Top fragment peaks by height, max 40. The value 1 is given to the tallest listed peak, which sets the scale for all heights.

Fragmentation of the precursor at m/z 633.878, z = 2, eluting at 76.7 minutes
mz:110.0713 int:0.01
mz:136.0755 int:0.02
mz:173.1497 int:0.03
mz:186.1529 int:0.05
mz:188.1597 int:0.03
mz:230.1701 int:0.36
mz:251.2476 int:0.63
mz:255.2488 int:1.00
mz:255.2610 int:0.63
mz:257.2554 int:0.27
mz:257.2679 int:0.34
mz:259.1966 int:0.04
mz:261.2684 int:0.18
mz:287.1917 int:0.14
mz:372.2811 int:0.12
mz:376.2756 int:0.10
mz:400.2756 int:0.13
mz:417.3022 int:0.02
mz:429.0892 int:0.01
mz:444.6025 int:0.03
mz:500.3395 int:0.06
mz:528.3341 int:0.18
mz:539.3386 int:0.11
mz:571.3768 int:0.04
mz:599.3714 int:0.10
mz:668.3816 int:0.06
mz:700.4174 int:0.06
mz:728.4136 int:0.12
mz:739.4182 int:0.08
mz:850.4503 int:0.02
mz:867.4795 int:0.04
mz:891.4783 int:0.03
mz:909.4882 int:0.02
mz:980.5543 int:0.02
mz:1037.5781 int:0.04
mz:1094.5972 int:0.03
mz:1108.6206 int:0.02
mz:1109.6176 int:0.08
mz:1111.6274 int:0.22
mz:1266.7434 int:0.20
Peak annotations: 136.0755: immonium Y, 230.1701: whole tag, 259.1966: a(1), 287.1917: b(1), 372.2811: a(2), 376.2756: y(1), 400.2756: b(2), 500.3395: a(3), 528.3341: b(3), 539.3386: y(2), 571.3768: a(4), 599.3714: b(4), 668.3816: y(3), 700.4174: a(5), 728.4136: b(5), 739.4182: y(4), 850.4503: y(5)-NH3, 867.4795: y(5), 891.4783: b(6), 980.5543: y(6), 1266.7434: precursor
Candidate peptides:
- [TMT6plex]-GLQAEYK[TMT6plex] (confident)
Formula: C52[13C]8H97N11[15N]2O16
Matched intensity: 36%
Cleavages seen: 6 of 6

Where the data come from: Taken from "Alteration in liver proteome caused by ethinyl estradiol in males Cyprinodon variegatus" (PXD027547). The biological material was derived from Cyprinodon variegatus. Experimental condition: run type: fraction series; material: liver; sex: male; TMT mix: 5 ethinyl estradiol 100 ng/L pools and 5 solvent control (DMSO) pools; time: 7 days exposure. The digesting enzyme was trypsin. MS used: LTQ Orbitrap Elite.